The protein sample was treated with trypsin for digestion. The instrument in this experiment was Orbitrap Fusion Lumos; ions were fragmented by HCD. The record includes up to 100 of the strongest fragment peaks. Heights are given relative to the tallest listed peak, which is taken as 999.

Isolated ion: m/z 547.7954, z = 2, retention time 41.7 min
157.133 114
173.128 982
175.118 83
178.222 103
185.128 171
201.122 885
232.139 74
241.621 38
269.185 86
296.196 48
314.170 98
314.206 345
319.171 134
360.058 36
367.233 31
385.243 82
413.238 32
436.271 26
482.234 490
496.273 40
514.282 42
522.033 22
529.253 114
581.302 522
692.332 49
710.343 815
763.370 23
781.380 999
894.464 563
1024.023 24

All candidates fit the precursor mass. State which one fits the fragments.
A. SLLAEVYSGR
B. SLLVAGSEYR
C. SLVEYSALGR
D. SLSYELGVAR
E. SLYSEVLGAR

A

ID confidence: 99%
Marked peaks: 157.133 internal-LA-CO; 173.128 a2+; 175.118 y1+; 185.128 internal-LA; 201.122 b2+; 232.139 y2+; 296.196 b3-H2O+; 314.170 internal-LAE; 314.206 b3+; 319.171 y3+; 367.233 b4-H2O+; 385.243 b4+; 413.238 internal-LAEV; 482.234 y4+; 496.273 b5-H2O+; 514.282 b5+; 581.302 y5+; 692.332 y6-H2O+; 710.343 y6+; 763.370 y7-H2O+; 781.380 y7+; 894.464 y8+